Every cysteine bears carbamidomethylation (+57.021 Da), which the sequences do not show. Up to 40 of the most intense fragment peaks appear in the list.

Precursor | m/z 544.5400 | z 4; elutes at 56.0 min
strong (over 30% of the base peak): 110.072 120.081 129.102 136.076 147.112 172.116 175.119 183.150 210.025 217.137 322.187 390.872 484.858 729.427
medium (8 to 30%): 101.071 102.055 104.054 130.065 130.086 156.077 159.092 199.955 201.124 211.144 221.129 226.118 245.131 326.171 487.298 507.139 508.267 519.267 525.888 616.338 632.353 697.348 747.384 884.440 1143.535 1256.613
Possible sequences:
* MIPLDLVHLCVHDLSAWR 90%
PTMs: only the fixed ones
Chemical formula: C98H155N27O25S2
Mass error: +8.3 ppm
Backbone bonds with an ion: 9 of 17
Protein match: Golgi-associated RAB2 interactor protein 5B (GARIN5B, Q8N5Q1)
Measured neutral mass: 2174.131 Da
Stretches of unproven order: M1-I2, P3-V7, C10-V11, S15-W17
Ions assigned:
y1 +R: 175.12
y4 +SAW: 519.27
y5 +L: 632.35
y6 +D: 747.38
y7 +H: 884.44
y9 +CV: 1143.54
y10 +L: 1256.61
y11++ +H: 697.35
b2 +MI: 245.13
a2: 217.14
int. PLD: 326.17
imm. M: 104.05
imm. H: 110.07
imm. W: 159.09

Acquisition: Organism of origin: Homo sapiens. Sample conditions: material: ejaculated spermatozoa. Peptides were produced with trypsin as the protease. Acquired with HCD fragmentation.